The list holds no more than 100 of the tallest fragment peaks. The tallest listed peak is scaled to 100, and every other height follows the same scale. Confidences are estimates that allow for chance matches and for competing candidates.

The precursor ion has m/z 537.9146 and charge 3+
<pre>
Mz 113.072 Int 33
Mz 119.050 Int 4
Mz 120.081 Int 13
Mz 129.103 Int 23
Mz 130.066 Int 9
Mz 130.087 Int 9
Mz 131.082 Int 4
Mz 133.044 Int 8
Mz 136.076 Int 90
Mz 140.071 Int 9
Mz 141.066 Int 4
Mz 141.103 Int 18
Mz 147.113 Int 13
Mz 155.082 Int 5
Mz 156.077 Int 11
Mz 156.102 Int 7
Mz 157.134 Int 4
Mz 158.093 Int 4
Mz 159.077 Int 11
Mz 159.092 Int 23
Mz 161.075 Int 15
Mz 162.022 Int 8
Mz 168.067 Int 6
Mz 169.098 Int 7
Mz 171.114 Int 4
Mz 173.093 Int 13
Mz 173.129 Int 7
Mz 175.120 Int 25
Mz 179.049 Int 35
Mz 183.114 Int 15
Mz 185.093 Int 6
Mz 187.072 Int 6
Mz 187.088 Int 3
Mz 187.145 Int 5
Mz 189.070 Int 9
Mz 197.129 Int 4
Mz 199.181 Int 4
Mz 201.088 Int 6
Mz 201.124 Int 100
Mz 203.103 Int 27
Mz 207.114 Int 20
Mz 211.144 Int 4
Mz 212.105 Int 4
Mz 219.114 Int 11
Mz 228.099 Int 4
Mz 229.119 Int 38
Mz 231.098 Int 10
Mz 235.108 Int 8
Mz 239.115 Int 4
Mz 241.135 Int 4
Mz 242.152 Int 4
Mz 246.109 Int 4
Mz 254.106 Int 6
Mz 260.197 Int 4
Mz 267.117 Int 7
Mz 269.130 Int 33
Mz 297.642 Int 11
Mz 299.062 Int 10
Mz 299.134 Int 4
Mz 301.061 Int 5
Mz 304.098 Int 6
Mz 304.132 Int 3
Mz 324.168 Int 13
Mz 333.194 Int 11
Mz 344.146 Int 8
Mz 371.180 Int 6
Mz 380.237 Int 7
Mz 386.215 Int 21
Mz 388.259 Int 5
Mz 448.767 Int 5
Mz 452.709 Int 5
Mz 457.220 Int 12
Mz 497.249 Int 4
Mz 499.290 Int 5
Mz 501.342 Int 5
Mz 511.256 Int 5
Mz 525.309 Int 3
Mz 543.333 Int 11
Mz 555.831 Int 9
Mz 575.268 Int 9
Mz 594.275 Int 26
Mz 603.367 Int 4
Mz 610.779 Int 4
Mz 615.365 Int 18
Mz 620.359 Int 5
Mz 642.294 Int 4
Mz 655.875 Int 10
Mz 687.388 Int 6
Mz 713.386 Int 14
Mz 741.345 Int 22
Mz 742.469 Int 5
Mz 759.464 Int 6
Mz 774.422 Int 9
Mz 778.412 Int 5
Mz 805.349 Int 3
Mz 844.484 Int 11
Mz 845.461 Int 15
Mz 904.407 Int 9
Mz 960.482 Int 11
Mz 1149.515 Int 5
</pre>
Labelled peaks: y1+ = 175.120, y5+ = 457.220, y6+ = 594.275, y6++ = 297.642, y7+ = 741.345, y7++ = 371.180, y8+ = 904.407, y8++ = 452.709, y11+ = 1149.515, y12++ = 610.779, b2+ = 229.119, y1-NH3+ = 158.093, a2+ = 201.124, internal SGT-H2O = 228.099, internal SGT = 246.109, Imm-F = 120.081, Imm-Y = 136.076
Shortlist:
- DIYASGTYFHD[Dehydrated]GGAR (85%)
PTMs: dehydration on D11 | Elemental formula: C72H98N20O23 | Calculated monoisotopic mass: 1610.7114 Da | Precursor mass error: +6.6 ppm | Neutral mass: 1610.722 Da | Residues whose order the peaks leave open: D1-I2, S5-T7, D11-A14

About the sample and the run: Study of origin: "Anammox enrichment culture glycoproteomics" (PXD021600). Organisms in this study: Candidatus Kuenenia stuttgartensis and Candidatus Brocadia sapporoensis. Sample conditions: material: enrichment culture biomass. enzyme=trypsin. Measured on Q Exactive (HCD).